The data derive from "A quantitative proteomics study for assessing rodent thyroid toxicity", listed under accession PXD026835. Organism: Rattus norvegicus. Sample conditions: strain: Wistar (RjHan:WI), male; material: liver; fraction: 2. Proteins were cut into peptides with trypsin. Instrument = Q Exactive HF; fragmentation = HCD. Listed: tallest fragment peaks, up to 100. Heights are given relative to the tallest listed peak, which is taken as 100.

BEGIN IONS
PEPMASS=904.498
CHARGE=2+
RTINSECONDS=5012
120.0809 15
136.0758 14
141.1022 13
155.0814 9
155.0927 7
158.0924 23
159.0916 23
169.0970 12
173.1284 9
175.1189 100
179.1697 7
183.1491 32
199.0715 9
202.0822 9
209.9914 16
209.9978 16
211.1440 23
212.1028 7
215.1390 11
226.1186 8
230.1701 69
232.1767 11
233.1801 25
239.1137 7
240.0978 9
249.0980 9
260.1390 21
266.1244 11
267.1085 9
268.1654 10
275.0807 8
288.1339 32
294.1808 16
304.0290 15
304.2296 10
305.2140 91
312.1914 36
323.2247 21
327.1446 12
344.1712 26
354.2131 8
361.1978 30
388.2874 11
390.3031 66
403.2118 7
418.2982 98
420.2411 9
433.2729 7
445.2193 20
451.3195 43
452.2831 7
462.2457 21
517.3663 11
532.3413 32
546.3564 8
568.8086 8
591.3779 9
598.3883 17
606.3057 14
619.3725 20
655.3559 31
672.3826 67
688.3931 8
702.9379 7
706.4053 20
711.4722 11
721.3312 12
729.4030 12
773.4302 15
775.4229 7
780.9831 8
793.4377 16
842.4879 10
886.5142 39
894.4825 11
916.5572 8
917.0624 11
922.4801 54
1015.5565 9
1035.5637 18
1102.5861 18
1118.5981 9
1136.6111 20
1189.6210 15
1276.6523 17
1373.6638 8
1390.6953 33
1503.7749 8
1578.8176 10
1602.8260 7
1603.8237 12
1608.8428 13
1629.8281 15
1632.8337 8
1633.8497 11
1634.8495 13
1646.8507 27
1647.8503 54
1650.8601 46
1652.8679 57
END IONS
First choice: [+304.2071]-LNSSSELTPITWR (very high)
Modified residues: a TMTpro tag on the N-terminus | Elemental formula: C74[13C]7H131N19[15N]2O25 | Theoretical neutral mass: 1806.9801 Da | Share of listed intensity explained: 57% | Backbone bonds with an ion: 11 of 12 | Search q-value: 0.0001 | Species: Rattus norvegicus | Observed mass: 1806.981 Da | Order not fixed by the main ion series: P9-I10
Labelled peaks: 158.0924 [y1-NH3]; 159.0916 [immonium W]; 175.1189 [y1]; 183.1491 [PI-CO internal]; 202.0822 [NS internal]; 211.1440 [PI internal]; 215.1390 [LT internal]; 260.1390 [TW-CO internal]; 288.1339 [TW internal]; 294.1808 [LTP-H2O internal]; 305.2140 [intact tag]; 312.1914 [LTP internal]; 344.1712 [y2-NH3]; 361.1978 [y2]; 390.3031 [a1]; 418.2982 [b1]; 445.2193 [y3-NH3]; 462.2457 [y3]; 532.3413 [b2]; 591.3779 [a3]; 619.3725 [b3]; 655.3559 [y5-NH3]; 672.3826 [y5]; 688.3931 [b4-H2O]; 706.4053 [b4]; 773.4302 [y6]; 775.4229 [b5-H2O]; 793.4377 [b5]; 886.5142 [y7]; 894.4825 [a6]; 922.4801 [b6]; 1015.5565 [y8]; 1035.5637 [b7]; 1102.5861 [y9]; 1118.5981 [b8-H2O]; 1136.6111 [b8]; 1189.6210 [y10]; 1276.6523 [y11]; 1373.6638 [y12-NH3]; 1390.6953 [y12]